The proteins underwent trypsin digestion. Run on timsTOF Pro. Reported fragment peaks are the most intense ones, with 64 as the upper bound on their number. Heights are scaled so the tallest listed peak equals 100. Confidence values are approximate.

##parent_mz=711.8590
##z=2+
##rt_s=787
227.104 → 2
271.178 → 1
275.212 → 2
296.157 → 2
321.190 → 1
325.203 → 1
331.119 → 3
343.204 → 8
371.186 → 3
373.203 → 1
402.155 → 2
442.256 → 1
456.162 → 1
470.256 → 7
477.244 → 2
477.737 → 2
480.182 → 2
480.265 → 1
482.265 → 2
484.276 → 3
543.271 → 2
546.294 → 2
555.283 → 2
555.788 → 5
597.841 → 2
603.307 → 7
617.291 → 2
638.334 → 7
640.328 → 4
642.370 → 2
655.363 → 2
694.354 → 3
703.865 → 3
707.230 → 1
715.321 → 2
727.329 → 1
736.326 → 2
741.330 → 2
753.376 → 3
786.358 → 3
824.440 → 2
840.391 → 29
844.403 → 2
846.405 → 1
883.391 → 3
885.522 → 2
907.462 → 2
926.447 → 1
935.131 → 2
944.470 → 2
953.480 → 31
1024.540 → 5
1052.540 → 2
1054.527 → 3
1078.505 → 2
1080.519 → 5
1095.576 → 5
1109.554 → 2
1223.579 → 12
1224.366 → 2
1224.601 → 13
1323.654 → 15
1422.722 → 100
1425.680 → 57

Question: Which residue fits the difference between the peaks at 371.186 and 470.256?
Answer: The step is 99.070; valine (V) has residue mass 99.068 and matches it.

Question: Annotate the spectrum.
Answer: {"b3-H2O": 296.157, "y3": 343.204, "b4": 371.186, "b5": 470.256, "y9++": 477.244, "y4": 480.265, "y11++": 555.283, "y6": 638.334, "y7-NH3": 736.326, "y7": 753.376, "y8": 840.391, "y9": 953.480, "y10": 1052.540, "b11": 1080.519, "y11": 1109.554, "y12": 1224.601, "y13": 1323.654, "p": 1422.722}

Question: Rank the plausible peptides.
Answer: VVDGVISDSAHPAR
Reliability: 99%

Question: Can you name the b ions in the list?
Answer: b4, b5 and b11.

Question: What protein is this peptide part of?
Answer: H/ACA ribonucleoprotein complex subunit NOP10 (PDIGIT_LOCUS3050, A0A9W4XFP7), residues 20 to 33.